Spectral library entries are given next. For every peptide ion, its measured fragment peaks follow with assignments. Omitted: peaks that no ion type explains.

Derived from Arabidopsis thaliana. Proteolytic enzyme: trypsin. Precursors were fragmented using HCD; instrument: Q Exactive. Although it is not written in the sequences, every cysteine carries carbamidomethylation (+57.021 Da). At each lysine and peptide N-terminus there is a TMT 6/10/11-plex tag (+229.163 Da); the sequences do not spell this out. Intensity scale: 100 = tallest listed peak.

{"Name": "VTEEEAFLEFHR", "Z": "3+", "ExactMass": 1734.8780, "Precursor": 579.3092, "masses": [110.073, 112.090, 120.083, 175.121, 230.174, 285.141, 295.155, 301.247, 312.182, 329.244, 459.252, 559.340, 588.297, 688.386, 701.386, 789.431, 817.426, 848.453, 888.464], "heights": [23, 5, 100, 34, 20, 4, 5, 5, 7, 7, 20, 24, 25, 27, 23, 9, 26, 9, 20], "annotation": ["immonium H", "immonium R-NH3", "immonium F", "y1", "whole tag", "FH internal", "y2-NH3", "a1", "y2", "b1", "y3", "b3", "y4", "b4", "y5", "a5", "b5", "y6", "b6"]}
Estimated confidence: confident